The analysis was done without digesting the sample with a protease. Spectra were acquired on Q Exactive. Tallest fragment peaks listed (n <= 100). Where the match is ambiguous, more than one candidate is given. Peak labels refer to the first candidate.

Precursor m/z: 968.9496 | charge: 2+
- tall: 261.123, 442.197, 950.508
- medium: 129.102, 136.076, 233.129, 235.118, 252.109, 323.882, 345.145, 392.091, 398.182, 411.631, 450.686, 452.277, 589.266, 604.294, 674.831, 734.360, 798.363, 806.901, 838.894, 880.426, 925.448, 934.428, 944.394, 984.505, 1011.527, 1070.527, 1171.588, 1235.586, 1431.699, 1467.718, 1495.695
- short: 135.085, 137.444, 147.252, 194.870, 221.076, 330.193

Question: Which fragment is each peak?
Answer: 345.145 y2; 442.197 y3; 589.266 y4; 880.426 y6; 838.894 y13^2; 261.123 b2; 398.182 b3; 944.394 b8; 1495.695 b12; 1431.699 b12-CH4SO; 233.129 a2; 1467.718 a12; 235.118 PH internal; 252.109 HN internal; 136.076 immonium Y

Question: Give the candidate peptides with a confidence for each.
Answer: YPHNGM[+15.9949]IDLKYFPYY
Assignment confidence: high, 99%

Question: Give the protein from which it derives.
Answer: Sodium/potassium-transporting ATPase subunit beta-3 (ATP1B3, P54709), residues 204 to 218.